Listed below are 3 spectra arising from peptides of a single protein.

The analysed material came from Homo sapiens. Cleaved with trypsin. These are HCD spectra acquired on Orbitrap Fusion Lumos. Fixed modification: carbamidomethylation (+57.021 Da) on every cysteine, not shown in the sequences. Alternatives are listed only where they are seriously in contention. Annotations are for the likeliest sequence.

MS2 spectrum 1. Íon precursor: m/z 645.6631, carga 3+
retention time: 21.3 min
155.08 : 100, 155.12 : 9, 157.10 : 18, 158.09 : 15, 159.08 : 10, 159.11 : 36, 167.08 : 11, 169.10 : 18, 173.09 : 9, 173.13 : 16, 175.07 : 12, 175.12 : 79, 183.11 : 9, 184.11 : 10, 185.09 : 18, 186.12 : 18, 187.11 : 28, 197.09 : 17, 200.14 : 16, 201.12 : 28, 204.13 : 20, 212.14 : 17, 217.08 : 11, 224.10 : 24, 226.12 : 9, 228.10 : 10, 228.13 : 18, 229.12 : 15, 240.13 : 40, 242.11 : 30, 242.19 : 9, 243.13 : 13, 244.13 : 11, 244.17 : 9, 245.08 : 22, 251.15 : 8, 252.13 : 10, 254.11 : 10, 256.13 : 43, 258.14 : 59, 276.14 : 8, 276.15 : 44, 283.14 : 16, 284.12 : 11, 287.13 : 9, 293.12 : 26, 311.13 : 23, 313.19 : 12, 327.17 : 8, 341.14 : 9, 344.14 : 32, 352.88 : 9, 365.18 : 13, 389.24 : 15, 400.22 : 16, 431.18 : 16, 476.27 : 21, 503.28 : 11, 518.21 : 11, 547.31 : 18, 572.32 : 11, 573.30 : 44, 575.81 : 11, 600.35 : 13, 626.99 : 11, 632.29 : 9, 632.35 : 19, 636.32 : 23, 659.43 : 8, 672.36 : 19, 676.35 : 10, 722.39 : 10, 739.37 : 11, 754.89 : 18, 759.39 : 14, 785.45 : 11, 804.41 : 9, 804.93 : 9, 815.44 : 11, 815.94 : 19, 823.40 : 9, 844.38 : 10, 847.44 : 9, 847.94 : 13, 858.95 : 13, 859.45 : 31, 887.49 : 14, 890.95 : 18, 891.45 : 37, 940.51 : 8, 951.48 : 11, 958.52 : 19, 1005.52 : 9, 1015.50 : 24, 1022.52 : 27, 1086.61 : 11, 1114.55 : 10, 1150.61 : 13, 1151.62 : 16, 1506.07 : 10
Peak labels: y2 +EK = 276.15, y3 +I = 389.24, y4 +S = 476.27, y5 +A = 547.31, y6 +Q(deam) = 676.35, y8 +KM(ox) = 951.48, y9 +A = 1022.52, y10 +K = 1150.61, y10++ = 575.81, y11++ +I = 632.35, y15++ = 847.44, y16++ +S = 890.95, b2 +GP = 155.08, b3 +S = 242.11, y2-H2O = 258.14, y7-CH4SO = 759.39, y8-CH4SO = 887.49, y9-CH4SO = 958.52, y10-CH4SO = 1086.61, y11-CH4SO++ = 600.35, y15-CH4SO++ = 815.44, y16-CH4SO++ = 858.95, b3-H2O = 224.10, b4-H2O = 311.13, int(VED) = 344.14, int(SVED) = 431.18, y15-CH4SO++ isotope = 815.94, y15++ isotope = 847.94, y16++ isotope = 891.45, y10 isotope = 1151.62
Peptide call: GPSSVEDIKAKM(ox)Q(deam)ASIEK, 99%

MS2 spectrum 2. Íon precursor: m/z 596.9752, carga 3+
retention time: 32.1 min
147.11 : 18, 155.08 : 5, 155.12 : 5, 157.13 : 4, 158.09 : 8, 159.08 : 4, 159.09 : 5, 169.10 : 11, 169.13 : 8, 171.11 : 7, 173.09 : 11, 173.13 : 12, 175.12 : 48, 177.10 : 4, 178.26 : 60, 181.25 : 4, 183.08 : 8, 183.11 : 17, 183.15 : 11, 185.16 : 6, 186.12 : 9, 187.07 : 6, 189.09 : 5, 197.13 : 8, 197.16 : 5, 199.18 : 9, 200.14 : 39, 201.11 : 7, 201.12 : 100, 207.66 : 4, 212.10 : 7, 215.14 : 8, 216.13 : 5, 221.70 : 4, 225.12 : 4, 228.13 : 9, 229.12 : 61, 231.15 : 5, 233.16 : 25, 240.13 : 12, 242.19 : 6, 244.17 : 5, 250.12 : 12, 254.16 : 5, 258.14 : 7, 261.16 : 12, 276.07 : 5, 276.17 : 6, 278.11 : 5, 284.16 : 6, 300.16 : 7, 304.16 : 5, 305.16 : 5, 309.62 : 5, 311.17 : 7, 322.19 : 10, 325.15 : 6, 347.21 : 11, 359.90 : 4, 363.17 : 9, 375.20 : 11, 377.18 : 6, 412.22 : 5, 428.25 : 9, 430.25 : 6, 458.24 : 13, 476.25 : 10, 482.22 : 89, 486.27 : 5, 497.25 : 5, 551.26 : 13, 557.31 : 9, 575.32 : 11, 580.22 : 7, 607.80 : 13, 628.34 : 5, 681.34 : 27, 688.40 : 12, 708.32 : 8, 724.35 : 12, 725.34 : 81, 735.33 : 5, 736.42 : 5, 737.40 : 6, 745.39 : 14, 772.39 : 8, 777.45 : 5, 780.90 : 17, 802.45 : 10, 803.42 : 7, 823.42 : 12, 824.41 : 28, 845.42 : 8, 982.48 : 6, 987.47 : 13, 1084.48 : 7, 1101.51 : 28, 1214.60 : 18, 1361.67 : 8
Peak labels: y1 +R = 175.12, y2 +F = 322.19, y3 +C = 482.22, y5 +KN(deam) = 725.34, y5++ = 363.17, y6 +V = 824.41, y7 +Y = 987.47, y8 +N = 1101.51, y8++ = 551.26, y9 +I = 1214.60, y9++ = 607.80, y10 +F = 1361.67, y10++ = 681.34, y11++ +K = 745.39, y12++ +A = 780.90, y13++ +E = 845.42, b2 +VE = 229.12, b3 +A = 300.16, b4 +K = 428.25, b5 +F = 575.32, b6 +I = 688.40, b7 +N = 802.45, y1-NH3 = 158.09, y2-NH3 = 305.16, y4-NH3 = 580.22, y5-NH3 = 708.32, y8-NH3 = 1084.48, y12-NH3++ = 772.39, b5-H2O = 557.31, a2 = 201.12, int(AK) = 200.14, int(IN) = 228.13, int(FI-CO) = 233.16, int(NY-CO) = 250.12, int(FI) = 261.16, int(N(deam)C) = 276.07, int(KF) = 276.17, int(NY) = 278.11, int(AKF) = 347.21, int(FIN) = 375.20, int(NYV) = 377.18, int(EAKF) = 476.25
Peptide call: VEAKFINYVKN(deam)CFR, 99%

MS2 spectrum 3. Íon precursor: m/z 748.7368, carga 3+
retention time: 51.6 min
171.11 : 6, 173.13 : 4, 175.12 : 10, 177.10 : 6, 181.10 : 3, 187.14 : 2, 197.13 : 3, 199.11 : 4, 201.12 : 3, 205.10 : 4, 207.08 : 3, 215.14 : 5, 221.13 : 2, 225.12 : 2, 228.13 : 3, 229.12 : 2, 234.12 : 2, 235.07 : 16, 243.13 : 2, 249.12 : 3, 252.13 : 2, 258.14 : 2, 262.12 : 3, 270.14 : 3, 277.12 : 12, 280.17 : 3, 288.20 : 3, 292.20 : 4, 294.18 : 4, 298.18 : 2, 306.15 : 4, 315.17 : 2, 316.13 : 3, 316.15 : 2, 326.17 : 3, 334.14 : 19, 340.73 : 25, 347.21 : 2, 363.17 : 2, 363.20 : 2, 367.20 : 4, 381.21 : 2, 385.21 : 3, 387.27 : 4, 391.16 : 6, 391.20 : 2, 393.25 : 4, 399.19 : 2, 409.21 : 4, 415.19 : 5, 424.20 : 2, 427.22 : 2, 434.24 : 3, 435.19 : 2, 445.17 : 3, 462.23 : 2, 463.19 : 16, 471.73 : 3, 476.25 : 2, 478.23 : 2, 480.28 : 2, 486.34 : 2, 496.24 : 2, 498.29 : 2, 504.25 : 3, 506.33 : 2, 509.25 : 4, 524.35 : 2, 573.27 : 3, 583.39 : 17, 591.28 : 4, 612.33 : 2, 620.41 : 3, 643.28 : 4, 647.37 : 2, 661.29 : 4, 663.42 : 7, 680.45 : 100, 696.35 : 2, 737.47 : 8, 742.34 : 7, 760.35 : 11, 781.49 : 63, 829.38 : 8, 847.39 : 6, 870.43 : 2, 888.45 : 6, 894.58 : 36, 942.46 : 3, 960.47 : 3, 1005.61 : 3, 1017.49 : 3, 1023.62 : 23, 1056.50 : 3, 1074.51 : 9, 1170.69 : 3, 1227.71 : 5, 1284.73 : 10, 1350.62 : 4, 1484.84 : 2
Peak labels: y1 +R = 175.12, y2 +L = 288.20, y3 +V = 387.27, y4 +V = 486.34, y5 +P = 583.39, y5++ = 292.20, y6 +P = 680.45, y6++ = 340.73, y7 +T = 781.49, y8 +I = 894.58, y9 +E = 1023.62, y10 +F = 1170.69, y11 +G = 1227.71, y12 +G = 1284.73, y14 +SL = 1484.84, b2 +M(ox)S = 235.07, b3 +V = 334.14, b4 +Q(deam) = 463.19, b6 +PT = 661.29, b7 +V = 760.35, b8 +S = 847.39, b9 +L = 960.47, b10 +G = 1017.49, b11 +G = 1074.51, b13 +FE = 1350.62, y6-NH3 = 663.42, y9-H2O = 1005.61, b3-CH4SO = 270.14, b3-H2O = 316.13, b4-CH4SO = 399.19, b4-H2O = 445.17, b5-CH4SO = 496.24, b6-H2O = 643.28, b7-CH4SO = 696.35, b7-H2O = 742.34, b8-H2O = 829.38, b9-H2O = 942.46, b11-H2O = 1056.50, a2 = 207.08, a3 = 306.15, a4 = 435.19, int(LG) = 171.11, int(TV-CO) = 173.13, int(GF-CO) = 177.10, int(PT-H2O) = 181.10, int(IT-CO) = 187.14, int(PV) = 197.13, int(PT) = 199.11, int(TV) = 201.12, int(GF) = 205.10, int(IT) = 215.14, int(EI-H2O) = 225.12, int(LGG) = 228.13, int(VQ(deam)) = 229.12, int(EI) = 243.13, int(FE-CO) = 249.12, int(SLG) = 258.14, int(GGF) = 262.12, int(FE) = 277.12, int(PTV-H2O) = 280.17, int(PPV) = 294.18, int(PTV) = 298.18, int(SLGG) = 315.17, int(SVQ(deam)) = 316.15, int(VQ(deam)P) = 326.17, int(PTVS) = 385.21, int(GGFE) = 391.16, int(PPVV) = 393.25, int(VQ(deam)PT) = 427.22, int(PTVSL) = 498.29, int(PPVVL) = 506.33
Peptide call: M(ox)SVQ(deam)PTVSLGGFEITPPVVLR, 99%

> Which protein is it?
Nucleophosmin (NPM1, P06748).

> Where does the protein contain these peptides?
MSVQPTVSLGGFEITPPVVLR (81-101), GPSSVEDIKAKMQASIEK (240-257), VEAKFINYVKNCFR (264-277).

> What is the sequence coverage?
They account for 53 of the protein's 294 residues (18%).